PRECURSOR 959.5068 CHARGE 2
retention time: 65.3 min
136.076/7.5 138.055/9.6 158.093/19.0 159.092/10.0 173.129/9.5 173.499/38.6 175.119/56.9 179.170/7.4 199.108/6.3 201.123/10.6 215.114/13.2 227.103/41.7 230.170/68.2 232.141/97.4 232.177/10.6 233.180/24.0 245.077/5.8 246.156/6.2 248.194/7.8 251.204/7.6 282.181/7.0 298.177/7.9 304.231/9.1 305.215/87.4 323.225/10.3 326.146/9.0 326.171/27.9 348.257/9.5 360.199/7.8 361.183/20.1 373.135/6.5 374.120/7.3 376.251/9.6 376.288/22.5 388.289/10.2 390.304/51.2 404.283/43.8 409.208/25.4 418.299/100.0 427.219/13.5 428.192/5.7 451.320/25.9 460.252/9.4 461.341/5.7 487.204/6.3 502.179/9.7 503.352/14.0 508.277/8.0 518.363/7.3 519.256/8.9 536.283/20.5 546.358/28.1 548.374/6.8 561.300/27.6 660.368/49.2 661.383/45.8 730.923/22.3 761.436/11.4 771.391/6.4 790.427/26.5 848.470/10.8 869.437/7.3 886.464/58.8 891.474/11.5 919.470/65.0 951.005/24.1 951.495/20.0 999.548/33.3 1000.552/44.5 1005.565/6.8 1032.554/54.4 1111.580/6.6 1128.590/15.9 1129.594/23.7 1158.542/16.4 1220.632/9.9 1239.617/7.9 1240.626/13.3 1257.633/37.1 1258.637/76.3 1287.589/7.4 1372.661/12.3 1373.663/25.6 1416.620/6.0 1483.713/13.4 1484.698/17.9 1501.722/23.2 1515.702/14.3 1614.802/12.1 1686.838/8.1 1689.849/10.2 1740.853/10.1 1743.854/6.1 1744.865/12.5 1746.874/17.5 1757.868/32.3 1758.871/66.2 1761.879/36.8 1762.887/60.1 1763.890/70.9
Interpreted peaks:
- y1 +R, 175.119
- y2 +G, 232.141
- y3 +E, 361.183
- y4 +V, 460.252
- y5 +T, 561.300
- y6 +V, 660.368
- y8 +PE, 886.464
- y9 +L, 999.548
- y10 +E, 1128.590
- y11 +E, 1257.633
- y12 +D, 1372.661
- b1 +[TMTpro]-L, 418.299
- b2 +Q, 546.358
- b3 +D, 661.383
- b4 +E, 790.427
- b5 +E, 919.470
- b6 +L, 1032.554
- y1-NH3, 158.093
- y2-NH3, 215.114
- y8-NH3, 869.437
- y11-H2O, 1239.617
- a1, 390.304
- a2, 518.363
- a5, 891.474
- int VT-CO, 173.129
- int PE-CO, 199.108
- int VT, 201.123
- int PE, 227.103
- int DE, 245.077
- int PEV, 326.171
- int QDE, 373.135
- int DEE, 374.120
- int PEVT, 427.219
- int DEEL, 487.204
- int QDEE, 502.179
- tag ion, 305.215
Possible peptides:
1. [TMTpro]-LQDEELPEVTVEGR (firm, 99%)
Modified residues: a TMTpro tag on the N-terminus | Calculated monoisotopic mass: 1917.0016 Da | Intensity explained: 47% | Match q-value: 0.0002 | Taxon: Rattus norvegicus | Observed mass: 1916.999 Da | Order taken from the database: P7-E8

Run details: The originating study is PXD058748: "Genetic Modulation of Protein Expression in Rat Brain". Species: Rattus norvegicus. Sample conditions: material: whole brain. Digestion of the proteins employed trypsin. MS/MS on Orbitrap Fusion, fragmentation by HCD.